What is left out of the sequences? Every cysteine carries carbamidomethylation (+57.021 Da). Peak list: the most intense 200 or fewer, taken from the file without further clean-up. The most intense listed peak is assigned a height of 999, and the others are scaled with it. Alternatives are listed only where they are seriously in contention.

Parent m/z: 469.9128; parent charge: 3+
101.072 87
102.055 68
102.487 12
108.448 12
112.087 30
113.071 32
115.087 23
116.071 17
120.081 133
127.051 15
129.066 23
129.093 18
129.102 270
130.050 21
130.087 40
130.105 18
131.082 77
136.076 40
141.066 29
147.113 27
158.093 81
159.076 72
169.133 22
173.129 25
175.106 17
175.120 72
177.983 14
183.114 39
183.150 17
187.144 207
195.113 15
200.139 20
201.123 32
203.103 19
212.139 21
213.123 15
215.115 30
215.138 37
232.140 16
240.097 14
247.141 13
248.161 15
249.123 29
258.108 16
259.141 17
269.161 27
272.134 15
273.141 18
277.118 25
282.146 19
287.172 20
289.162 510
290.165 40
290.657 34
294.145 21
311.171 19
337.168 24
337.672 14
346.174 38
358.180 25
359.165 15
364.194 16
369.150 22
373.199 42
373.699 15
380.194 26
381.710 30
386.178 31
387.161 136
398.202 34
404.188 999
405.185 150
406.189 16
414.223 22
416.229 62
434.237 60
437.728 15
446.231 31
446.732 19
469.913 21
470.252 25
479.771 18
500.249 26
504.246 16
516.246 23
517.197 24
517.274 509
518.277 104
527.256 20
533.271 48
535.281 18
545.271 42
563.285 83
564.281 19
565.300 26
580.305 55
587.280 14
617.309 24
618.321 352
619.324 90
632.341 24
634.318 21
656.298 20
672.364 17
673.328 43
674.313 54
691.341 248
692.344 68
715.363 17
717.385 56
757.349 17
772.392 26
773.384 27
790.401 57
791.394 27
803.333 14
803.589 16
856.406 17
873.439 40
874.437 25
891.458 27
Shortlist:
* GTKFEQVTIN(deam)GGR (confidence 0.99)
Chemical formula: C60H98N18O21
Error: +0.8 ppm
Share of listed intensity explained: 75%
Backbone bonds with an ion: 11 of 12
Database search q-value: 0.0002
Protein: Pyruvate:ferredoxin oxidoreductase (nifJ, B0MBA7)
Residues: 350-362
Taxon: Anaerostipes caccae
Measured neutral mass: 1406.717 Da
Residues the ladder does not order: G1-T2
Fragment ions:
- 404.188: y4
- 289.162: y3
- 517.274: y5
- 618.321: y6
- 691.341: b6
- 187.144: TI-CO internal
- 387.161: y4-NH3
- 120.081: imm F
- 518.277: y5 iso1
- 619.324: y6 iso1
- 101.072: imm Q
- 563.285: b5
- 158.093: y1-NH3
- 131.082: a2
- 159.076: b2
- 175.120: y1
- 692.344: b6 iso1
- 102.055: imm E
- 416.229: b4-H2O
- 434.237: b4
- 717.385: y7
- 674.313: b6-NH3
- 533.271: KFEQ internal
- 673.328: b6-H2O
- 545.271: b5-H2O
- 290.165: y3 iso1
- 873.439: b8-H2O
- 183.114: VT-H2O internal
- 346.174: b6²⁺
- 215.138: TI internal
- 201.123: VT internal
- 386.178: y4-H2O
- 446.231: b8²⁺
- 215.115: y2-NH3
- 112.087: imm R-NH3
- 249.123: FE-CO internal
- 141.066: b2-H2O
- 773.384: b7-NH3
- 891.458: b8
- 269.161: b3-H2O
- 772.392: b7-H2O
- 500.249: y5-NH3
- 470.252: p³⁺ iso1
- 277.118: FE internal
- 173.129: VT-CO internal
- 874.437: b8-H2O iso1
- 617.309: b12²⁺
- 337.168: b6-H2O²⁺
- 414.223: y8-H2O²⁺
- 469.913: p³⁺
- 287.172: b3
- 446.732: b8²⁺ iso1
- 282.146: b5²⁺
- 273.141: b5-H2O²⁺
- 259.141: y5²⁺
- 258.108: EQ internal
- 504.246: FEQV internal
- 232.140: y2
- 272.134: y3-NH3
- 240.097: EQ-H2O internal
- 337.672: b6-H2O²⁺ iso1

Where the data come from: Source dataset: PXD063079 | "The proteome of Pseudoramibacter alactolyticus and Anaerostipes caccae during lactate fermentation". The study covers Anaerostipes caccae and Pseudoramibacter alactolyticus. The sample: material: cells; time: mid-exponential phase. Proteins were digested with trypsin. The measurements used Q Exactive as the mass spectrometer and HCD for fragmentation.